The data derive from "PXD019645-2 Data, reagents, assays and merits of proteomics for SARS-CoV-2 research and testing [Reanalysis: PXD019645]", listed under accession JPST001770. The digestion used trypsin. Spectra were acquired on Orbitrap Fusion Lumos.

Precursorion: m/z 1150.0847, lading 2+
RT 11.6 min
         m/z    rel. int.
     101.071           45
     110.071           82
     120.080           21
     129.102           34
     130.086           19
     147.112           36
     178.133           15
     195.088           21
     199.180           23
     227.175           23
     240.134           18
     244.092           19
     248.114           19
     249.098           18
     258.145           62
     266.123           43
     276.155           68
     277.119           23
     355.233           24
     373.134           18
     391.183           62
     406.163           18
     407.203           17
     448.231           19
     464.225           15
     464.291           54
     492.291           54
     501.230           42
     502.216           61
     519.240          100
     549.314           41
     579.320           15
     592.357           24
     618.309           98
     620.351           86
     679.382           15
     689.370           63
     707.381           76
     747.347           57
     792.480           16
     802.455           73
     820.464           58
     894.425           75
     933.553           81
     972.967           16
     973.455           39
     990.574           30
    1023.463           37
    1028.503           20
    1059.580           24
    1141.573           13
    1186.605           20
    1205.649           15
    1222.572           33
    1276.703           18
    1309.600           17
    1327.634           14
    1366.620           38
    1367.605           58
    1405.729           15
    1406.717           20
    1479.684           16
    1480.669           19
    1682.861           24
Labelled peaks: 519.24 [y4], 618.31 [y5], 620.35 [b6], 110.07 [immonium H], 933.55 [b9], 707.38 [b7], 894.43 [y7], 802.46 [b8-H2O], 276.16 [y2], 689.37 [b7-H2O], 391.18 [y3], 258.15 [y2-H2O], 502.22 [y4-NH3], 820.46 [b8], 747.35 [y6], 492.29 [b4], 101.07 [immonium Q], 266.12 [int(QH)], 501.23 [y4-H2O], 549.31 [b5], 1366.62 [y13], 1023.46 [y8], 147.11 [y1], 129.10 [y1-H2O], 1222.57 [y11], 990.57 [b10], 355.23 [b3], 1059.58 [b11-H2O], 592.36 [a6], 199.18 [a2], 277.12 [int(EF)], 227.18 [b2], 120.08 [immonium F], 195.09 [int(HG)], 130.09 [y1-NH3], 244.09 [int(QD)], 373.13 [int(QDE)], 406.16 [int(EFE)], 1276.70 [b14], 1309.60 [y12], 1479.68 [y14], 972.97 [y19²⁺], 1205.65 [b13], 1405.73 [b15], 1141.57 [precursor-NH3²⁺]
Match: LLQHGASLLGSAGAEFEVQDEK, probability 99%
Elemental formula: C100H159N27O35 | Bonds covered: 19 of 21 | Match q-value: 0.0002 | Precursor neutral mass: 2298.155 Da | Order taken from the database: A12-G13